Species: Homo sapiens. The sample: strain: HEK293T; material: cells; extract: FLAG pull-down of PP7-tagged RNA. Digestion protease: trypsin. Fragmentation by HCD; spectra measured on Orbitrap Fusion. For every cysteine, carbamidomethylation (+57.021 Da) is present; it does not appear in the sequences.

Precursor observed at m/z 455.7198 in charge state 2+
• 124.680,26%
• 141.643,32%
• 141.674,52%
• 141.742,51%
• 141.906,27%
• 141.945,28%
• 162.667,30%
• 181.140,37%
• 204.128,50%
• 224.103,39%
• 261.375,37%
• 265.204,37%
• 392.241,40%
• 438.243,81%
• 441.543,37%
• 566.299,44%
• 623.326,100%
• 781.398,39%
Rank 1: EGTGQQER(+6) (firm)
Mods: a heavy SILAC label on R8; Backbone bonds with an ion: 5 of 7; From protein: La-related protein 1 (LARP1, Q6PKG0); Protein's organism: Homo sapiens; Residues whose order the peaks leave open: G2-T3, Q6-E7
Annotation: 623.326 y5; 438.243 y3; 566.299 y4; 781.398 y7; 181.140 y1